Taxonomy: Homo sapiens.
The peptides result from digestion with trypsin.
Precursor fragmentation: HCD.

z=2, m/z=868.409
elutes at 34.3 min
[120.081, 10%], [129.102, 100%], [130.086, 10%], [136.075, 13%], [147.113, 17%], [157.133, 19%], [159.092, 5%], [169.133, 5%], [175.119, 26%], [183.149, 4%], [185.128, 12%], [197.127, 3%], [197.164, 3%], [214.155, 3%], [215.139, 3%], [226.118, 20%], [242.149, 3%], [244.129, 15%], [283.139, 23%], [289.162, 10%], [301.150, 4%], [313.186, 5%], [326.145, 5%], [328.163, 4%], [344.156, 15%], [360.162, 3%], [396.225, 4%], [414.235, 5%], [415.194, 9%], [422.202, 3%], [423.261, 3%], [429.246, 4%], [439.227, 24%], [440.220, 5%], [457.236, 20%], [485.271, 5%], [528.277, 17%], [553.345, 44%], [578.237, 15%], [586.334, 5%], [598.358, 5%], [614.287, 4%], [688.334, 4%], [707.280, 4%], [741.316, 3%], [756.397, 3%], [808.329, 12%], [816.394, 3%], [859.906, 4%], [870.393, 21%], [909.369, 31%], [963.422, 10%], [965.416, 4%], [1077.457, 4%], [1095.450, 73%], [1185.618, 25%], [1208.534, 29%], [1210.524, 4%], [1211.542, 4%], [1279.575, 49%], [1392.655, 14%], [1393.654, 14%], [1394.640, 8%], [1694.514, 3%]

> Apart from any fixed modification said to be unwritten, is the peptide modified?
Yes, carbamylation on the N-terminus and carbamidomethylation on C11.

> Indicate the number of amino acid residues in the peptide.
Residue count: 14.

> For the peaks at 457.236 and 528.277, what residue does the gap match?
The gap equals 71.041 and corresponds to alanine (A), which has a residue mass of 71.037.

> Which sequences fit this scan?
1. [Carbamyl]-GDKIAIWTTEC[Carbamidomethyl]ENR (prob. 0.99)

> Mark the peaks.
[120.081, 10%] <unknown>, [129.102, 100%] <unknown>, [130.086, 10%] <unknown>, [136.075, 13%] <unknown>, [147.113, 17%] <unknown>, [157.133, 19%] <internal IA-CO>, [159.092, 5%] <immonium W>, [169.133, 5%] <unknown>, [175.119, 26%] <y1+>, [183.149, 4%] <unknown>, [185.128, 12%] <internal IA>, [197.127, 3%] <unknown>, [197.164, 3%] <unknown>, [214.155, 3%] <unknown>, [215.139, 3%] <unknown>, [226.118, 20%] <unknown>, [242.149, 3%] <unknown>, [244.129, 15%] <internal DK>, [283.139, 23%] <unknown>, [289.162, 10%] <y2+>, [301.150, 4%] <unknown>, [313.186, 5%] <unknown>, [326.145, 5%] <b3-H2O+>, [328.163, 4%] <unknown>, [344.156, 15%] <b3+>, [360.162, 3%] <unknown>, [396.225, 4%] <unknown>, [414.235, 5%] <unknown>, [415.194, 9%] <unknown>, [422.202, 3%] <unknown>, [423.261, 3%] <unknown>, [429.246, 4%] <a4+>, [439.227, 24%] <b4-H2O+>, [440.220, 5%] <unknown>, [457.236, 20%] <b4+>, [485.271, 5%] <unknown>, [528.277, 17%] <b5+>, [553.345, 44%] <unknown>, [578.237, 15%] <y4+>, [586.334, 5%] <unknown>, [598.358, 5%] <unknown>, [614.287, 4%] <unknown>, [688.334, 4%] <unknown>, [707.280, 4%] <y5+>, [741.316, 3%] <unknown>, [756.397, 3%] <unknown>, [808.329, 12%] <y6+>, [816.394, 3%] <unknown>, [859.906, 4%] <unknown>, [870.393, 21%] <unknown>, [909.369, 31%] <y7+>, [963.422, 10%] <unknown>, [965.416, 4%] <unknown>, [1077.457, 4%] <unknown>, [1095.450, 73%] <y8+>, [1185.618, 25%] <unknown>, [1208.534, 29%] <y9+>, [1210.524, 4%] <unknown>, [1211.542, 4%] <unknown>, [1279.575, 49%] <y10+>, [1392.655, 14%] <y11+>, [1393.654, 14%] <y11+ iso1>, [1394.640, 8%] <unknown>, [1694.514, 3%] <unknown>

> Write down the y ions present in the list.
y1, y2, y4, y5, y6, y7, y8, y9, y10 and y11.

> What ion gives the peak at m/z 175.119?
m/z 175.119 = y1+; the last residue (R), charge 1+.

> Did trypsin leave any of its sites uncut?
Missed sites: 1, after K3.

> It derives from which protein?
Eukaryotic translation initiation factor 4E (EIF4E, P06730), residues 160 to 173.